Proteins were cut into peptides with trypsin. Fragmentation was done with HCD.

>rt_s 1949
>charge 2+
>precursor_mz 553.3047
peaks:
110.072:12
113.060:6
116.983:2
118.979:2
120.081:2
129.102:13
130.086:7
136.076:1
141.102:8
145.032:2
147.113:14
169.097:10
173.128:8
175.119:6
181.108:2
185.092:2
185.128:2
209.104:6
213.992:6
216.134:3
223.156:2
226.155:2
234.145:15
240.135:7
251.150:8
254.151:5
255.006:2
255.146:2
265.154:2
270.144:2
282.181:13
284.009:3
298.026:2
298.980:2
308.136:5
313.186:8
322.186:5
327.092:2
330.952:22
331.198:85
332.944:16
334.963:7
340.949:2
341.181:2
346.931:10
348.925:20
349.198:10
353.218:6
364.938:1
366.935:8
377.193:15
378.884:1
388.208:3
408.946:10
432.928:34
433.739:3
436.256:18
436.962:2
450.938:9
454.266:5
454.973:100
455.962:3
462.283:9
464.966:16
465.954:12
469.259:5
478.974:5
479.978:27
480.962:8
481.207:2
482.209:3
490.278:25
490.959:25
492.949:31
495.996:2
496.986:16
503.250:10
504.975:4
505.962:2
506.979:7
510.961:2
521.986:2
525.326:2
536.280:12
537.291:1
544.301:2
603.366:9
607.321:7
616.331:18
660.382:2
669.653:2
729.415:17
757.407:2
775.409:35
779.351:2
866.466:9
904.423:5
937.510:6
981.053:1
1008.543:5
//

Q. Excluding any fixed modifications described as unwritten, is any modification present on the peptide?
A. No, nothing to report.

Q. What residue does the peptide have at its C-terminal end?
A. It is lysine (K).

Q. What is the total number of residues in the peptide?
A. 11 residues.

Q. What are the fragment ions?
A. y1 +K (147.113), y2 +S (234.145), y3 +P (331.198), y5 +GD (503.250), y6 +I (616.331), y7 +L (729.415), y8 +H (866.466), y8^2 (433.739), y9 +A (937.510), y9^2 (469.259), y10 +A (1008.543), b2 +PA (169.097), b3 +A (240.135), b4 +H (377.193), b5 +L (490.278), b6 +I (603.366), b7 +G (660.382), b8 +D (775.409), b8^2 (388.208), y1-H2O (129.102), y1-NH3 (130.086), y2-H2O (216.134), y3-H2O (313.186), a2 (141.102), a4 (349.198), a5 (462.283), prec-H2O^2 (544.301), internal AHL (322.186), immonium H (110.072)

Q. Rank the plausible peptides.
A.
  PAAHLIGDPSK | firm

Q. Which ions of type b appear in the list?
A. b2, b3, b4, b5, b6, b7 and b8.

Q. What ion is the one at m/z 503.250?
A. The ion y5 accounts for m/z 503.250: the last 5 residues (GDPSK), charge 1+.